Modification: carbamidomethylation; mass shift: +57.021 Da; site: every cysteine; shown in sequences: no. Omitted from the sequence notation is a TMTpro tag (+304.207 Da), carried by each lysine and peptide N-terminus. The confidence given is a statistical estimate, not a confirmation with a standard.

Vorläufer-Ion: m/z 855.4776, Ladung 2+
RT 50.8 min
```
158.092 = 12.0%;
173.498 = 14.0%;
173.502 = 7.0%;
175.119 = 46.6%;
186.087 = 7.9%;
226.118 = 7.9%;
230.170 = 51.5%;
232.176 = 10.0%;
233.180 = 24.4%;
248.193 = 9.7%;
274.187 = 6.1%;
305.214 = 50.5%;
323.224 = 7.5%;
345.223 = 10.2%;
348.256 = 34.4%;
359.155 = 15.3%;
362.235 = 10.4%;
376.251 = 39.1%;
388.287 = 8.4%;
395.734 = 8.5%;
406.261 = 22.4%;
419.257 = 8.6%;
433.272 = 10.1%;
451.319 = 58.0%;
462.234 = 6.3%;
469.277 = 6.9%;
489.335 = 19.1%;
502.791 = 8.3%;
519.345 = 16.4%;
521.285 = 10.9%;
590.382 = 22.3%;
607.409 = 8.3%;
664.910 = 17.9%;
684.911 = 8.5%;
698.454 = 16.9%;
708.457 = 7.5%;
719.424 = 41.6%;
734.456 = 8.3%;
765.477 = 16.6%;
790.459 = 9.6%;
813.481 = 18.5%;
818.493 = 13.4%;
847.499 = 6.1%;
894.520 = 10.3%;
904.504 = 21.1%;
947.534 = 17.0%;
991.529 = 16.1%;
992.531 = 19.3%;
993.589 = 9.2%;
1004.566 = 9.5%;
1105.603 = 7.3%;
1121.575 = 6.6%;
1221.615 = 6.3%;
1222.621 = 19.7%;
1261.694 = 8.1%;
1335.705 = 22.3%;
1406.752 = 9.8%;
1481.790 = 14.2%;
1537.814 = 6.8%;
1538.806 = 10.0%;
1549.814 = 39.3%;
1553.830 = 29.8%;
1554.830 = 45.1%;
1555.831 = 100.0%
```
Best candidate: ALTEANVQYAAVR - 99%
Modifications: only the fixed ones
Precursor mass error: -1.5 ppm
Bond coverage: 9 of 12
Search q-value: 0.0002
Measured neutral mass: 1708.941 Da
Residues whose order the peaks leave open: V7-A10
Annotation:
```
158.092 = 12.0% = y(1)-17;
173.498 = 14.0% = none;
173.502 = 7.0% = none;
175.119 = 46.6% = y(1);
186.087 = 7.9% = none;
226.118 = 7.9% = none;
230.170 = 51.5% = none;
232.176 = 10.0% = none;
233.180 = 24.4% = none;
248.193 = 9.7% = none;
274.187 = 6.1% = y(2);
305.214 = 50.5% = tag ion;
323.224 = 7.5% = none;
345.223 = 10.2% = y(3);
348.256 = 34.4% = a(1);
359.155 = 15.3% = none;
362.235 = 10.4% = none;
376.251 = 39.1% = b(1);
388.287 = 8.4% = none;
395.734 = 8.5% = none;
406.261 = 22.4% = none;
419.257 = 8.6% = none;
433.272 = 10.1% = none;
451.319 = 58.0% = none;
462.234 = 6.3% = int VQYA;
469.277 = 6.9% = none;
489.335 = 19.1% = b(2);
502.791 = 8.3% = none;
519.345 = 16.4% = none;
521.285 = 10.9% = none;
590.382 = 22.3% = b(3);
607.409 = 8.3% = none;
664.910 = 17.9% = none;
684.911 = 8.5% = none;
698.454 = 16.9% = none;
708.457 = 7.5% = none;
719.424 = 41.6% = b(4);
734.456 = 8.3% = none;
765.477 = 16.6% = none;
790.459 = 9.6% = b(5);
813.481 = 18.5% = none;
818.493 = 13.4% = none;
847.499 = 6.1% = none;
894.520 = 10.3% = none;
904.504 = 21.1% = b(6);
947.534 = 17.0% = none;
991.529 = 16.1% = y(9);
992.531 = 19.3% = y(9) M+1;
993.589 = 9.2% = none;
1004.566 = 9.5% = none;
1105.603 = 7.3% = none;
1121.575 = 6.6% = none;
1221.615 = 6.3% = y(11);
1222.621 = 19.7% = none;
1261.694 = 8.1% = none;
1335.705 = 22.3% = none;
1406.752 = 9.8% = none;
1481.790 = 14.2% = none;
1537.814 = 6.8% = none;
1538.806 = 10.0% = none;
1549.814 = 39.3% = none;
1553.830 = 29.8% = none;
1554.830 = 45.1% = none;
1555.831 = 100.0% = none
```

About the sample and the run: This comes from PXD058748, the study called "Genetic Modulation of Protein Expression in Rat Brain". The sample was sourced from Rattus norvegicus. For digestion, trypsin was used. The fragmentation method was HCD, and the measurements were made on Orbitrap Fusion.